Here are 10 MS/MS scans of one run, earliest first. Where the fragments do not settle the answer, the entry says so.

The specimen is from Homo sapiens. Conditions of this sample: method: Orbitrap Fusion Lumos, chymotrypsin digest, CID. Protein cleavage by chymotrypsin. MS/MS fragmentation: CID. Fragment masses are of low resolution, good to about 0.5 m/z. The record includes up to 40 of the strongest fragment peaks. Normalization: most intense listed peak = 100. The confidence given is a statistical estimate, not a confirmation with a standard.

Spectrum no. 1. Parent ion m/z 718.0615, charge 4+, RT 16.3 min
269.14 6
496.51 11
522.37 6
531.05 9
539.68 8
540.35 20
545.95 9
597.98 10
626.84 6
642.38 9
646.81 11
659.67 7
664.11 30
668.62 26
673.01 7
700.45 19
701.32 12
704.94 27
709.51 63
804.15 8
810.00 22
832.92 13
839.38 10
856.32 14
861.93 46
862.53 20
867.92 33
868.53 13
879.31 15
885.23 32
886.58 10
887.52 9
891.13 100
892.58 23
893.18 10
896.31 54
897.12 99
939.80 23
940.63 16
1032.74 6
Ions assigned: 269.14 [y2 +SY] | 896.31 [y18(2+)] | 597.98 [y18(3+)] | 939.80 [y19(2+) +S] | 1032.74 [y21(2+) +GQ[Deamidated]] | 892.58 [y28(3+)] | 862.53 [b10] | 496.51 [b11(2+) +Q[Deamidated]] | 539.68 [b12(2+) +S] | 810.00 [b26(3+)] | 867.92 [b28(3+) +SS]
Likeliest peptide: GHGQHGSGSGQ[Deamidated]SPSPSRGRHGSGSGQ[Deamidated]SSSY
Match probability: 40%
Also possible: GHGQ[Deamidated]HGSGSGQSPSPSRGRHGSGSGQ[Deamidated]SSSY (prob. 35%); GHGQ[Deamidated]HGSGSGQ[Deamidated]SPSPSRGRHGSGSGQSSSY (prob. 5%)

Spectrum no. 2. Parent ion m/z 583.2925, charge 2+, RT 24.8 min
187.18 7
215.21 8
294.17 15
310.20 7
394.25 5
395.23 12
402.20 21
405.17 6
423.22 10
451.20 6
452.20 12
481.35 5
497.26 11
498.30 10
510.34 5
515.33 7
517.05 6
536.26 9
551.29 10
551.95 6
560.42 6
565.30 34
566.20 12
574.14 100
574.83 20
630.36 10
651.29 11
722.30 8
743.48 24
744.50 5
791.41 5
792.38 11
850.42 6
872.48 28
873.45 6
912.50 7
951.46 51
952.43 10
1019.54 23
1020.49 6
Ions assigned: 294.17 [y2 +M[Oxidation]Q] | 423.22 [y3 +E] | 536.26 [y4 +L] | 651.29 [y5 +D] | 722.30 [y6 +A] | 850.42 [y7 +K] | 951.46 [y8 +T] | 215.21 [b2 +TL] | 515.33 [b5 +TKA] | 630.36 [b6 +D] | 743.48 [b7 +L] | 872.48 [b8 +E] | 1019.54 [b9 +M[Oxidation]] | 510.34 [b9(2+)] | 405.17 [y3-18] | 497.26 [b5-18] | 187.18 [a2] | 574.14 [precursor-18(2+)] | 744.50 [b7 13C] | 873.45 [b8 13C] | 952.43 [y8 13C] | 1020.49 [b9 13C]
Likeliest peptide: TLTKADLEM[Oxidation]Q
Match probability: 99%
Mods: oxidation on M9 | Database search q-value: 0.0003 | Protein's organism: Homo sapiens

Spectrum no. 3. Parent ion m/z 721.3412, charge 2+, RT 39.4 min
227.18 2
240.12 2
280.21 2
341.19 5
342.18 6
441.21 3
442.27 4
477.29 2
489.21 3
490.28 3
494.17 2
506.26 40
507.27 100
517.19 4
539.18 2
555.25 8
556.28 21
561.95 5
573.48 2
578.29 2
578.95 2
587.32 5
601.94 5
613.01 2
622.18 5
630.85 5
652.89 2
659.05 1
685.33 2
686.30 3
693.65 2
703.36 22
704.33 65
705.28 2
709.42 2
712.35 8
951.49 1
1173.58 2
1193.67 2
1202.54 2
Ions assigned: -
Likeliest peptide: none found

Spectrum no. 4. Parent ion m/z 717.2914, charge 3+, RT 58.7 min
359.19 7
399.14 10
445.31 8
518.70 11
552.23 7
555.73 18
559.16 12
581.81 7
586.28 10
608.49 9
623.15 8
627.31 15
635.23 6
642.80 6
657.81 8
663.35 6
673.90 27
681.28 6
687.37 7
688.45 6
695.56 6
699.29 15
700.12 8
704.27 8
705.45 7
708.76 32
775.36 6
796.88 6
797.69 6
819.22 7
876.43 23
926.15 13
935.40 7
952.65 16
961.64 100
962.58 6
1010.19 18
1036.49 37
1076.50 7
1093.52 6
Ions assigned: 704.27 [y6] | 775.36 [y7 +A] | 935.40 [y8 +C[Carbamidomethyl]] | 608.49 [b10(2+)] | 952.65 [b16(2+)] | 1010.19 [b17(2+) +D] | 673.90 [b17(3+)] | 687.37 [y6-17]
Likeliest peptide: TEC[Carbamidomethyl]C[Carbamidomethyl]HGDLLEC[Carbamidomethyl]ADDRADL
Match probability: 90%
Mods: carbamidomethylation on C3, carbamidomethylation on C4 and carbamidomethylation on C11 | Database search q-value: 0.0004 | Protein's organism: Homo sapiens

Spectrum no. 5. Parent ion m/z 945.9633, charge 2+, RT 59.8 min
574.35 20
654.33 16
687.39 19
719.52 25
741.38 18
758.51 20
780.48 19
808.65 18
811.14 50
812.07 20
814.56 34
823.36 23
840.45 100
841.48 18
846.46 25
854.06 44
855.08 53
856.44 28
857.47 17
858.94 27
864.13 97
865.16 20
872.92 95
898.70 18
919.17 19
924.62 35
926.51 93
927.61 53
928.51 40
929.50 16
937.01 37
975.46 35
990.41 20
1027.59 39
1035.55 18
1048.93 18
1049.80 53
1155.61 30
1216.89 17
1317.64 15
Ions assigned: 574.35 [y5] | 687.39 [y6 +I] | 758.51 [y7 +A] | 926.51 [y9 +PA] | 1027.59 [y10 +T] | 1155.61 [y12 +GA] | 1317.64 [b14] | 823.36 [b17(2+) +EKA] | 741.38 [y7-17] | 872.92 [y18(2+) or b18(2+)] | 937.01 [precursor-18(2+)] | 927.61 [y9 13C]
Likeliest peptide: FSDGNSQGATPAAIEKAVQ
Match probability: 90%
Mods: none | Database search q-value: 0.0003 | Protein's organism: Homo sapiens

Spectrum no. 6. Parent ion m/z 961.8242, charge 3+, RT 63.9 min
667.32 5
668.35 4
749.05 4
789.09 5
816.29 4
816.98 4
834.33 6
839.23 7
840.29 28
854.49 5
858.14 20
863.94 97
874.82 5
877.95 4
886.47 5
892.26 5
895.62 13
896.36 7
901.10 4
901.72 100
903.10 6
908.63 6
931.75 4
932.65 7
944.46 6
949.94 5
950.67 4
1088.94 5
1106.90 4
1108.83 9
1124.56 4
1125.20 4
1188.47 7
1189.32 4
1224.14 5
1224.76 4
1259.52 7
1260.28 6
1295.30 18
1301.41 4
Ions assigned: 789.09 [b15(2+)] | 932.65 [b18(2+) +TAD] | 1124.56 [b22(2+)] | 1224.14 [b24(2+) +QA] | 840.29 [b25(3+) +A] | 1295.30 [b26(2+) +A] | 863.94 [b26(3+)] | 901.72 [b27(3+) +L] | 895.62 [b27-18(3+)] | 858.14 [b26-18(3+) or b26-17(3+)]
Likeliest peptide: GPKPALKEGN[Deamidated]PEEDLTADKANAQAAALY
Match probability: 65%
Also possible: VRRPDPIDWSLKYKTPDFESTGLY (prob. 10%); GPKPALKEGNPEEDLTADKAN[Deamidated]AQAAALY (prob. 10%); GPKPALKEGNPEEDLTADKANAQAAALY with an M+1 precursor (prob. 5%)

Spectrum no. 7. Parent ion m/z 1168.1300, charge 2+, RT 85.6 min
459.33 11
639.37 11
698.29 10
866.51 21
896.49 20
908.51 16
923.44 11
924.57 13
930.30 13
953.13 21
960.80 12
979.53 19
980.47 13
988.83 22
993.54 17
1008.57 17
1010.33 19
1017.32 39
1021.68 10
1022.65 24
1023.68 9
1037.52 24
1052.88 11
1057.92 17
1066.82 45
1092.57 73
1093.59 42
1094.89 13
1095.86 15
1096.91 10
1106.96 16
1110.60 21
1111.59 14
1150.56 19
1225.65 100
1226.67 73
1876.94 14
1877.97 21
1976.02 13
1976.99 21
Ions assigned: 459.33 [y5] | 1225.65 [y12] | 1110.60 [b11] | 1876.94 [b18] | 1976.02 [b19 +V] | 988.83 [b19(2+)] | 1017.32 [b20(2+) +G] | 1066.82 [b21(2+) +V] | 993.54 [b10-18] | 1092.57 [b11-18] | 1093.59 [b11-18 13C] | 1111.59 [b11 13C] | 1226.67 [y12 13C] | 1877.97 [b18 13C]
Likeliest peptide: IAPVAEEEATVPNNKITVVGVGQ
Match probability: 90%
Mods: none | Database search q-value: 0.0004 | Protein's organism: Homo sapiens

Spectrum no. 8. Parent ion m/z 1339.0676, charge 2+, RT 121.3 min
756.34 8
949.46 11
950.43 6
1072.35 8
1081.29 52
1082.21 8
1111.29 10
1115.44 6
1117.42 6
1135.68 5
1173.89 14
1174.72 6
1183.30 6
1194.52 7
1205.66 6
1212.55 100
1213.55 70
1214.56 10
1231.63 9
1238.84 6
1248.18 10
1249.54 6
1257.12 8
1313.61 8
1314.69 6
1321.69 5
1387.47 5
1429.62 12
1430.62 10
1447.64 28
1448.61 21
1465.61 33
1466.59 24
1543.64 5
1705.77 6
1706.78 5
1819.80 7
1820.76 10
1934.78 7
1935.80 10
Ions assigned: 1115.44 [y10] | 1212.55 [y11 +P] | 1313.61 [y12 +T] | 1705.77 [y15 +YKT] | 1819.80 [y16 +N] | 1934.78 [y17 +N[Deamidated]] | 1081.29 [y19(2+) +PE] | 1465.61 [b13] | 1111.29 [b20(2+)] | 756.34 [y7-18] | 1194.52 [y11-18] | 1117.42 [b10-18] | 1447.64 [b13-18] | 1173.89 [y21(2+) or b22-18(2+)] | 1213.55 [y11 13C] | 1314.69 [y12 13C] | 1466.59 [b13 13C] | 1706.78 [y15 13C] | 1935.80 [y17 13C]
Likeliest peptide: ESN[Deamidated]GQPEN[Deamidated]NYKTTPPMLDSDGSFF
Match probability: 30%
Also possible: ESN[Deamidated]GQPENN[Deamidated]YKTTPPMLDSDGSFF (prob. 25%); ESNGQPEN[Deamidated]N[Deamidated]YKTTPPMLDSDGSFF (prob. 15%)

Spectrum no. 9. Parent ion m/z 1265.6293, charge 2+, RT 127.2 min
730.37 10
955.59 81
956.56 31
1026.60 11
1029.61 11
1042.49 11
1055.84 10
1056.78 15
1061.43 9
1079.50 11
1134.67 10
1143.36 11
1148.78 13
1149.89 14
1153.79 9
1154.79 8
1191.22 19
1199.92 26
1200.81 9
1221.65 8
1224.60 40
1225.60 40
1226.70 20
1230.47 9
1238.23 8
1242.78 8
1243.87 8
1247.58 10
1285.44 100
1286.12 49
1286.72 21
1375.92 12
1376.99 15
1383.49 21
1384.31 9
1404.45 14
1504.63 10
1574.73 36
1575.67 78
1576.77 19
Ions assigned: 955.59 [y9] | 1026.60 [y10 +A] | 730.37 [b7] | 1042.49 [b10 +VNV] | 1504.63 [b14] | 1575.67 [b15 +A] | 1079.50 [b21(2+) or y11-18] | 956.56 [y9 13C] | 1576.77 [b15 13C]
Likeliest peptide: RNVSTGDVNVEM[Oxidation]N[Deamidated]AAPGVDLTQLL
Match probability: 80%
Also possible: RNVSTGDVN[Deamidated]VEM[Oxidation]NAAPGVDLTQLL (prob. 5%)
Protein's organism: Homo sapiens

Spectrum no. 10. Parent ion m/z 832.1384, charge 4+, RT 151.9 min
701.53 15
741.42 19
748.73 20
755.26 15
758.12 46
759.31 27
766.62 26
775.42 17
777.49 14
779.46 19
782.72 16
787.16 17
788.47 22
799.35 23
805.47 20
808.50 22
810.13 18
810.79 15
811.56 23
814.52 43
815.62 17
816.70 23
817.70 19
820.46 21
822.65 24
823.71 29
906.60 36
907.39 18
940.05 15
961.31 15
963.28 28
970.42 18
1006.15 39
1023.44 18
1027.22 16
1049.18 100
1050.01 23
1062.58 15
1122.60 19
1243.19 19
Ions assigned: 970.42 [y7] | 906.60 [y14(2+)] | 963.28 [y15(2+) +I] | 1027.22 [y16(2+) +Q] | 1062.58 [y17(2+) +A] | 758.12 [b13(2+)] | 808.50 [b14(2+) +T] | 1243.19 [b21(2+)] | 741.42 [b6-18]
Likeliest peptide: M[Oxidation]IQEQISNLEAQITDVRQEIEC[Carbamidomethyl]QNQEY
Match probability: 90%
Mods: oxidation on M1 and carbamidomethylation on C22 | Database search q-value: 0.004 | Protein's organism: Homo sapiens